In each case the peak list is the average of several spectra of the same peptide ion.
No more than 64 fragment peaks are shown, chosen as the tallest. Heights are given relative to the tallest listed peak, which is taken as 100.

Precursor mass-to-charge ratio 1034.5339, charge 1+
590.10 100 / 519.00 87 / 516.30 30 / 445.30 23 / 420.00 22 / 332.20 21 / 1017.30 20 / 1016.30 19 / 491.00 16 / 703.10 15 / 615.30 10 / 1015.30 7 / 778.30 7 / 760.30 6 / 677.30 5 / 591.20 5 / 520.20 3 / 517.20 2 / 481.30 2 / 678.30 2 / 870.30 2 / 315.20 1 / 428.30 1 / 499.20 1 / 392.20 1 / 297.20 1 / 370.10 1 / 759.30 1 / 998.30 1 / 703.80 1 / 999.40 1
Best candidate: C(pyrocam)IYVAIGQK [0.99]
PTMs: cyclised carbamidomethylation on C1 | Monoisotopic mass: 1033.5267 Da | Share of listed intensity explained: 91% | Bond coverage: 5 of 8 | From protein: ATP synthase subunit alpha (atpA, P0ABB0) | Species: Escherichia coli | Stretches of unproven order: C1-I2, G7-K9
Annotation: 332.20 (y3) | 420.00 (b3) | 445.30 (y4) | 491.00 (a4) | 516.30 (y5) | 517.20 (y5 13C) | 519.00 (b4) | 590.10 (b5) | 591.20 (b5 13C) | 615.30 (y6) | 703.10 (b6) | 778.30 (y7) | 1016.30 (precursor-H2O) | 1017.30 (precursor-NH3)

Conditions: The origin of the sample is Escherichia coli. Acquired with CID fragmentation. Fragment masses are of low resolution, good to about 0.5 m/z.